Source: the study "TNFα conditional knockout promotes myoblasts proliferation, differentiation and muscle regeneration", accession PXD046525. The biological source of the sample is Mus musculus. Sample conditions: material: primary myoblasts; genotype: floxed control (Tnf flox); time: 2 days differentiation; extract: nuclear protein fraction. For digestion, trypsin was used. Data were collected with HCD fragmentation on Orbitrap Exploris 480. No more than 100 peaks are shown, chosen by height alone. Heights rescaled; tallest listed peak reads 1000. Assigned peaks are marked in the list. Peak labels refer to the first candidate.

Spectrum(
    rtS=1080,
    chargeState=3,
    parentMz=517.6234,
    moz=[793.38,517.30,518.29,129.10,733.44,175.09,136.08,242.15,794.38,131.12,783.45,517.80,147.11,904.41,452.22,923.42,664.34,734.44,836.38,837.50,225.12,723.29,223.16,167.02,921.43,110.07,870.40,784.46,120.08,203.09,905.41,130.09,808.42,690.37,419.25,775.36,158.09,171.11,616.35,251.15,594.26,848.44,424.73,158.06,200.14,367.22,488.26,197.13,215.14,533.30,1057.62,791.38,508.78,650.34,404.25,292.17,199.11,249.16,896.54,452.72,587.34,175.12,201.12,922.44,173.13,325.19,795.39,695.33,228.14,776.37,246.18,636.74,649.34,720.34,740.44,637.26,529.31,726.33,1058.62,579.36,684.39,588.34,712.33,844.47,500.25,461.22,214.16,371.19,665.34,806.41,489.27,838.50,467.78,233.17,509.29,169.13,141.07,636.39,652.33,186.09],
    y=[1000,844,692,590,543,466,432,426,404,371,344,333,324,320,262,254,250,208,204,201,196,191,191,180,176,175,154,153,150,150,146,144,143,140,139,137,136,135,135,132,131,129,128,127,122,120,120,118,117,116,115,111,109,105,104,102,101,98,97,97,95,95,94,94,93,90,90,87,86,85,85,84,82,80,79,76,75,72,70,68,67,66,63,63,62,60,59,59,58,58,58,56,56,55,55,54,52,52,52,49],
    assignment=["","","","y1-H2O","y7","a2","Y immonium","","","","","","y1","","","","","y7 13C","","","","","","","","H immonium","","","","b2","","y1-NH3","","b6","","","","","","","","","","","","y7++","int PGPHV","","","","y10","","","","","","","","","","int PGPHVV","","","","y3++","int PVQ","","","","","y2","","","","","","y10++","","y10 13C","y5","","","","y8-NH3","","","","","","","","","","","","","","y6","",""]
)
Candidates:
1. CVYKPVQPGPHVVK	very high
Modifications: none
Elemental formula: C72H115N19O17S
Backbone bonds with an ion: 9 of 13
Organism: Mus musculus
Observed mass: 1549.848 Da
Order not shown by the fragments: C1-V2, Y3-K4, P5-V6, P10-H11